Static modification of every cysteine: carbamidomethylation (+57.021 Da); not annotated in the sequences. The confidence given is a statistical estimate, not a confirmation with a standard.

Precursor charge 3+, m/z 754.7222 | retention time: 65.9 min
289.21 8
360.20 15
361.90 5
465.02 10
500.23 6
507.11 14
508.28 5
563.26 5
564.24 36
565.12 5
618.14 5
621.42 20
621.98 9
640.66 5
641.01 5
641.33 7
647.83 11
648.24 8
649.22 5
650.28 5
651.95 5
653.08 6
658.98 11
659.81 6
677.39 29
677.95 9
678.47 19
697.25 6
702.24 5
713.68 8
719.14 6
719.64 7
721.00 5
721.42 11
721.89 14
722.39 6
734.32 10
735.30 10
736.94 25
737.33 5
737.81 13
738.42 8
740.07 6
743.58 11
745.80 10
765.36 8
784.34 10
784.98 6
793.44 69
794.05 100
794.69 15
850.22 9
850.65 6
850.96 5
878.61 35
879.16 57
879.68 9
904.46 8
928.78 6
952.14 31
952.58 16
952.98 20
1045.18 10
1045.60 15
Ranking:
1) [Acetyl]-MDAFGIGSSLNQAPVTQDLKK (confidence 0.99)
Intensity explained: 38% | Bond coverage: 11 of 20 | Protein: Protein PAT1 homolog (PAT1, Q0WPK4) | Protein positions: 1-21 | Species: Arabidopsis thaliana | Neutral mass: 2261.145 Da | Stretches of unproven order: N11-A13, P14-K21
Ions assigned:
b2+: 289.21
b3+: 360.20
y8++: 465.02
b4+: 507.11
b4+ isotope: 508.28
b5+ or y10++: 564.24
y11++: 621.42
y19+++ or b13-H2O++: 658.98
b6+: 677.39
y12++: 677.95
y13++: 721.89
b7+: 734.32
y15++: 793.44
y16++: 850.22
y17++: 878.61
y18++: 952.14
y20++: 1045.18

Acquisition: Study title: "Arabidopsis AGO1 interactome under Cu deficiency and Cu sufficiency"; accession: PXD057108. Sample origin: Arabidopsis thaliana. The sample: strain: Col-0; material: seedlings; time: 12 days growth; extract: Strep-Tactin affinity purification of TST-AGO1 complexes. Proteins were proteolysed with trypsin. Instrument: Orbitrap Fusion (fragmentation by CID). Fragment m/z values are accurate only to about 0.5.